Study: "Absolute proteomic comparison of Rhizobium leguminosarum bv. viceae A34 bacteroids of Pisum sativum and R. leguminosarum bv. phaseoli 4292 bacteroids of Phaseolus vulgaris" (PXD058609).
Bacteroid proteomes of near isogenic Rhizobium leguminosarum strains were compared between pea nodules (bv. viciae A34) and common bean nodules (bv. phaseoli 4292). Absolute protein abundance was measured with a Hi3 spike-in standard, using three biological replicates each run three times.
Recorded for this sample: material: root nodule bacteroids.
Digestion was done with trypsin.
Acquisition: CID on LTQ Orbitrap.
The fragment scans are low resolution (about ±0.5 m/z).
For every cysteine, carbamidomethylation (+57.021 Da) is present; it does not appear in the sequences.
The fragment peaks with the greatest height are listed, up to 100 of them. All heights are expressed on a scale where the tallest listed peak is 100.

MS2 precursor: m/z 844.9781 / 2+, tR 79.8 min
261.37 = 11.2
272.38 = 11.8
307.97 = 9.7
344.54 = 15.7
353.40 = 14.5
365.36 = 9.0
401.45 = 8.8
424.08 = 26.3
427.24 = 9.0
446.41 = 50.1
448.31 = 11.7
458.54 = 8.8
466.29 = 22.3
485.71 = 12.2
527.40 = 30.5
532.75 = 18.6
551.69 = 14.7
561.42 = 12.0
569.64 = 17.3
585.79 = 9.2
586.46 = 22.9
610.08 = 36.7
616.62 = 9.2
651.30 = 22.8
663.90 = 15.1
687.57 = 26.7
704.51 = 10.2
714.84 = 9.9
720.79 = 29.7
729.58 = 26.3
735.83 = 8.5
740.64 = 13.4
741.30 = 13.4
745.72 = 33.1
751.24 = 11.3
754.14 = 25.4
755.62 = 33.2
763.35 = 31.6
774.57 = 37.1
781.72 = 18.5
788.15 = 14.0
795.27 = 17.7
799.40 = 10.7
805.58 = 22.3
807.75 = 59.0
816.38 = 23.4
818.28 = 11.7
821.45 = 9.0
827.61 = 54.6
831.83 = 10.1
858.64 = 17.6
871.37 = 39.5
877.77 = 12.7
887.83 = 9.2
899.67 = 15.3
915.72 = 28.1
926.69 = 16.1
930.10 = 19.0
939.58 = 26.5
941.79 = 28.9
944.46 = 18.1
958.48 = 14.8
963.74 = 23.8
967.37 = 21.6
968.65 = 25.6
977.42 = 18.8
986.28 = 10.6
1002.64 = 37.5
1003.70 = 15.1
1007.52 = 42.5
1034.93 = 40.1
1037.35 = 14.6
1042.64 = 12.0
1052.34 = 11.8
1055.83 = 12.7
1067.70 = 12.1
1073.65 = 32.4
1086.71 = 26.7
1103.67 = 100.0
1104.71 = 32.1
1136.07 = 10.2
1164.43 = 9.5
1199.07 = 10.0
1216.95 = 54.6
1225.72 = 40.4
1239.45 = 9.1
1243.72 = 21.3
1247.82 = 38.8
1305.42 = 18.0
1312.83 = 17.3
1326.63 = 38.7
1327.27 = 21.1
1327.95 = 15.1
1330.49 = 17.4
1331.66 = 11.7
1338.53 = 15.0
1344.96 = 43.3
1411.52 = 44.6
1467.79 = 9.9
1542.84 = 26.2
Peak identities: y11 1103.67, y12 1216.95, y4 446.41, y13 1344.96, y10 1002.64, b8 774.57, y7 745.72, b11 1073.65, y11 13C 1104.71, y9 915.72, y11-NH3 1086.71, b7 687.57, y14++ 729.58, b6 586.46, b13 1243.72, y8 858.64, b14-H2O 1312.83, b10-H2O 926.69, y10 13C 1003.70, y13-NH3 1327.95, y6 616.62, y9++ 458.54
Peptide candidates: {"SGSLQLTSGIEGLSVLK": "very high"}
PTMs: none
Chemical formula: C73H129N19O26
Precursor error: +3.6 ppm
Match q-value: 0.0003
Precursor neutral mass: 1687.942 Da
Stretches of unproven order: S1-S3, G12-L13, S14-K17